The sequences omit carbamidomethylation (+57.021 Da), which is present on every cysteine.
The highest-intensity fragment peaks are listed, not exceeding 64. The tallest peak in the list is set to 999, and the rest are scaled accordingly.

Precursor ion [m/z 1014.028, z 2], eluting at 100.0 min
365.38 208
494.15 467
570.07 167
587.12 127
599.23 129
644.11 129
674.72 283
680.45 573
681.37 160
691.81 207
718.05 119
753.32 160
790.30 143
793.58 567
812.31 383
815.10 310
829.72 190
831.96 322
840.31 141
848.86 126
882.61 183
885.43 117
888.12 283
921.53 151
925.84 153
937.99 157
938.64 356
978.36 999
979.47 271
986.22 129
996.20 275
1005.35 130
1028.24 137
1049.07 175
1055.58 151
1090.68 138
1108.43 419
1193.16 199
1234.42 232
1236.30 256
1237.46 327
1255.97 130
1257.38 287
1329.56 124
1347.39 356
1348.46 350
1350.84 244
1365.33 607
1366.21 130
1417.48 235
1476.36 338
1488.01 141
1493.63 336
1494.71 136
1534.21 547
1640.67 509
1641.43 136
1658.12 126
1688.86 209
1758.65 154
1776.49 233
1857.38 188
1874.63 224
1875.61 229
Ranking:
  VSSIFQEEEGQIWELVK[Label:13C(6)] - confident, 99%
Elemental formula: C86[13C]6H141N21O30
Matched intensity: 44%
Backbone bonds with an ion: 11 of 16
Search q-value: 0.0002
Source protein: Nestin (Nes, Q6P5H2)
Species: Mus musculus
Precursor neutral mass: 2026.041 Da
Residues whose order the peaks leave open: V1-I4, L15-V16
Ion assignments:
y3	365.38
y4	494.15
b6-H2O	644.11
y5	680.45
y5 isotope	681.37
y6	793.58
y7	921.53
y8	978.36
y8 isotope	979.47
b11	1234.42
y10	1236.30
b12-H2O	1329.56
b12	1347.39
b12 isotope	1348.46
y11	1365.33
y11 isotope	1366.21
y12	1493.63
y12 isotope	1494.71
y13	1640.67
b15-NH3	1758.65
b16	1874.63
b16 isotope	1875.61

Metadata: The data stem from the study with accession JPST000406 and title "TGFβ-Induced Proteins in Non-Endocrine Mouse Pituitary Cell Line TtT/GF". Taxon: Mus musculus. The peptides come from proteins digested with trypsin. Data were collected on LTQ Orbitrap. Expect fragment mass errors of up to 0.5 m/z.